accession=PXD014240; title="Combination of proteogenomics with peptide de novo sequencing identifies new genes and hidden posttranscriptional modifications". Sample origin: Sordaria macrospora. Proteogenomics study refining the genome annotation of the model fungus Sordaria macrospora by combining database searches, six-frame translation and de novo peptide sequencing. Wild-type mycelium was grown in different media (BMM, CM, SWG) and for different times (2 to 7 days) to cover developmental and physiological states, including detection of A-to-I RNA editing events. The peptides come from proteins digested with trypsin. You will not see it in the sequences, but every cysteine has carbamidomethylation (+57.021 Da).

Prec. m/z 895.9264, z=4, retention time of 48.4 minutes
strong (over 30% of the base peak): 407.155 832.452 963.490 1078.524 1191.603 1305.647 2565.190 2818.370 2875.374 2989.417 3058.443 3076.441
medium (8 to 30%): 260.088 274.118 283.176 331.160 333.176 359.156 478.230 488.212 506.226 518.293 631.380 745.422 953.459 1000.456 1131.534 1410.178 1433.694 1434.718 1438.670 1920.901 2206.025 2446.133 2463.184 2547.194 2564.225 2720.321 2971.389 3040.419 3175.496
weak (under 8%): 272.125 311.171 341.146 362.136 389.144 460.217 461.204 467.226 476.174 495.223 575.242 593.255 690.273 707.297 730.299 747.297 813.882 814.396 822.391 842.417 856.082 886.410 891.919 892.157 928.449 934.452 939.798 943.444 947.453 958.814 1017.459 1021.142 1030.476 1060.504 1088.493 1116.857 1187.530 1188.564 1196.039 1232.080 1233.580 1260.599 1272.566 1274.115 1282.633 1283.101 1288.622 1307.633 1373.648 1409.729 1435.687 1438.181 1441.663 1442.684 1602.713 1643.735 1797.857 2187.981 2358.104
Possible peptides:
- FSGDVSNGPGVTSGLREPTSSDGANIDMSNIGKGEK (prob. 0.99)
Molecular formula: C147H238N44O58S; Bonds covered: 21 of 35; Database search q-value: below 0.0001; Source protein: Uncharacterized protein (SMACR_07838, A0A8S8ZTI9); Protein's organism: Sordaria macrospora; Residues whose order the peaks leave open: F1-D4, G10-V11, G14-L15, R16-E17, P18-D22, G23-A24, G32-K33, G34-K36
Ions assigned: 260.088 int(SGD), 272.125 int(GDV), 274.118 b3-H2O, 311.171 int(GPGV), 333.176 y3, 359.156 int(SGDV), 389.144 b4-H2O, 407.155 b4, 478.230 a5, 488.212 b5-H2O, 506.226 b5, 518.293 y5, 575.242 b6-H2O, 593.255 b6, 631.380 y6, 690.273 b7-NH3, 707.297 b7, 745.422 y7, 747.297 b8-NH3, 822.391 b17-NH3(2+), 832.452 y8, 939.798 y28(3+), 958.814 y29(3+), 963.490 y9, 1017.459 b11, 1060.504 y10-H2O, 1078.524 y10, 1187.530 b13-H2O, 1188.564 y23(2+), 1191.603 y11, 1232.080 y24(2+), 1274.115 y25-NH3(2+), 1282.633 y25(2+), 1288.622 y12-NH3, 1305.647 y12, 1433.694 y14, 1920.901 y19, 2187.981 b23-NH3, 2206.025 y21, 2358.104 y23-H2O, 2446.133 y24-NH3, 2463.184 y24, 2547.194 y25-NH3, 2564.225 y25, 2720.321 y27, 2971.389 y30-NH3, 3058.443 y31-NH3